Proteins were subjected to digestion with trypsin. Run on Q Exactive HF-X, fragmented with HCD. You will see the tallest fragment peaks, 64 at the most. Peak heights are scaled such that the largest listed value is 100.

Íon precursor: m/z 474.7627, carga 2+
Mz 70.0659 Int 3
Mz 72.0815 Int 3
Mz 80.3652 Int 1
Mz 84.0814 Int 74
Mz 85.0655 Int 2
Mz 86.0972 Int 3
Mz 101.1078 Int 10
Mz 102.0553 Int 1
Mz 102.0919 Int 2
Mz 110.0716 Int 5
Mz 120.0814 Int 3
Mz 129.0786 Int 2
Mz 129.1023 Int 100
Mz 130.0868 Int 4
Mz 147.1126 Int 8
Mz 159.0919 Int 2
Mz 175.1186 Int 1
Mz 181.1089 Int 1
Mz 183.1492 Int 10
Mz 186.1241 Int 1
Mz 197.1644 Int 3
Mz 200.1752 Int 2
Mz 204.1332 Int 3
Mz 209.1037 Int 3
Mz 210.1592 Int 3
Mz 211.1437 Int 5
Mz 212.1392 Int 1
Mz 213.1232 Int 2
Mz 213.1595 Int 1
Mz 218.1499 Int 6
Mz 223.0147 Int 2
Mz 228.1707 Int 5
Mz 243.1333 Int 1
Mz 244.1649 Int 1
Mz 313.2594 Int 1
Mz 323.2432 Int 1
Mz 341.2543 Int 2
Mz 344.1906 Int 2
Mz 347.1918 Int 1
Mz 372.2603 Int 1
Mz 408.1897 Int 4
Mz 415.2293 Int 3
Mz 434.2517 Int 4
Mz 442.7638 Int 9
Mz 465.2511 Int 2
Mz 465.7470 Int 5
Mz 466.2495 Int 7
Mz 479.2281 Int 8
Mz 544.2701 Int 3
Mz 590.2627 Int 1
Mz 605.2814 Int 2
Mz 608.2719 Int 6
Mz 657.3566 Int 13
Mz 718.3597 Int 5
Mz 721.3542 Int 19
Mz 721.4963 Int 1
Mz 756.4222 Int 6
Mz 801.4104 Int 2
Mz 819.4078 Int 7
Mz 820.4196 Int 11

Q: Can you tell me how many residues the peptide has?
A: 9 residues.

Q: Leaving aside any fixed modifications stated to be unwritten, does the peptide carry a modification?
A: Yes, namely oxidation on M7.

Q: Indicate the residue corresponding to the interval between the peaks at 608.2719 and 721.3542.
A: Taking the difference yields 113.0823, in agreement with leucine or isoleucine (L/I), residue mass 113.0841.

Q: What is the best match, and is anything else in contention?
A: KVLEAGM[+15.9949]GK, probability 99%

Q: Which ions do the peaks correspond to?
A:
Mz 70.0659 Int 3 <?>
Mz 72.0815 Int 3 <imm(V)>
Mz 80.3652 Int 1 <?>
Mz 84.0814 Int 74 <imm(K-NH3)>
Mz 85.0655 Int 2 <?>
Mz 86.0972 Int 3 <imm(L/I)>
Mz 101.1078 Int 10 <a1>
Mz 102.0553 Int 1 <imm(E)>
Mz 102.0919 Int 2 <?>
Mz 110.0716 Int 5 <?>
Mz 120.0814 Int 3 <?>
Mz 129.0786 Int 2 <?>
Mz 129.1023 Int 100 <y1-H2O>
Mz 130.0868 Int 4 <y1-NH3>
Mz 147.1126 Int 8 <y1>
Mz 159.0919 Int 2 <?>
Mz 175.1186 Int 1 <?>
Mz 181.1089 Int 1 <?>
Mz 183.1492 Int 10 <?>
Mz 186.1241 Int 1 <y2-H2O>
Mz 197.1644 Int 3 <?>
Mz 200.1752 Int 2 <a2>
Mz 204.1332 Int 3 <y2>
Mz 209.1037 Int 3 <?>
Mz 210.1592 Int 3 <b2-H2O>
Mz 211.1437 Int 5 <b2-NH3>
Mz 212.1392 Int 1 <?>
Mz 213.1232 Int 2 <?>
Mz 213.1595 Int 1 <?>
Mz 218.1499 Int 6 <?>
Mz 223.0147 Int 2 <?>
Mz 228.1707 Int 5 <b2>
Mz 243.1333 Int 1 <?>
Mz 244.1649 Int 1 <?>
Mz 313.2594 Int 1 <a3>
Mz 323.2432 Int 1 <b3-H2O>
Mz 341.2543 Int 2 <b3>
Mz 344.1906 Int 2 <y4-CH4SO>
Mz 347.1918 Int 1 <?>
Mz 372.2603 Int 1 <?>
Mz 408.1897 Int 4 <y4>
Mz 415.2293 Int 3 <y5-CH4SO>
Mz 434.2517 Int 4 <?>
Mz 442.7638 Int 9 <parent-CH4SO^2>
Mz 465.2511 Int 2 <?>
Mz 465.7470 Int 5 <?>
Mz 466.2495 Int 7 <parent-NH3^2>
Mz 479.2281 Int 8 <y5>
Mz 544.2701 Int 3 <y6-CH4SO>
Mz 590.2627 Int 1 <y6-H2O>
Mz 605.2814 Int 2 <?>
Mz 608.2719 Int 6 <y6>
Mz 657.3566 Int 13 <y7-CH4SO>
Mz 718.3597 Int 5 <?>
Mz 721.3542 Int 19 <y7>
Mz 721.4963 Int 1 <?>
Mz 756.4222 Int 6 <y8-CH4SO>
Mz 801.4104 Int 2 <?>
Mz 819.4078 Int 7 <?>
Mz 820.4196 Int 11 <y8>

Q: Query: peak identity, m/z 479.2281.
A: Peak m/z 479.2281 -> y5: the last 5 residues (AGMGK), charge 1+.